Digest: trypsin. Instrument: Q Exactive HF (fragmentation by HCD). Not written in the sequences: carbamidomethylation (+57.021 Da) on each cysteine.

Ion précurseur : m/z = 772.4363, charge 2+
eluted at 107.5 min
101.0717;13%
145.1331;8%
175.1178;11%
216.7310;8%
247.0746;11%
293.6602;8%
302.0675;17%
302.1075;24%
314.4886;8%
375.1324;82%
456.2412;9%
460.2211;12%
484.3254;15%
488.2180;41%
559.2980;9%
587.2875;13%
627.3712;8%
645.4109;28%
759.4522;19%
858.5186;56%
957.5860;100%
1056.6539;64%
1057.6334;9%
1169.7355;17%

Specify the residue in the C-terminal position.
R, that is, arginine.

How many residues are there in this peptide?
The peptide has 13 residues.

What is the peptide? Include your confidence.
1. MDQLVVVNPIFIR (99%)

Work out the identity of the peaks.
101.0717 = Q immonium, 175.1178 = y1+, 247.0746 = b2+, 375.1324 = b3+, 456.2412 = int. DQLV, 460.2211 = a4+, 488.2180 = b4+, 587.2875 = b5+, 645.4109 = y5+, 759.4522 = y6+, 858.5186 = y7+, 957.5860 = y8+, 1056.6539 = y9+, 1169.7355 = y10+

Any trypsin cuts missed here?
None.

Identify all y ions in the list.
y1, y5, y6, y7, y8, y9 and y10.

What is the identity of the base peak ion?
The peak at m/z 957.5860 belongs to y8+, i.e. the last 8 residues (VVNPIFIR), charge 1+.

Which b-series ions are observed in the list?
b2, b3, b4 and b5.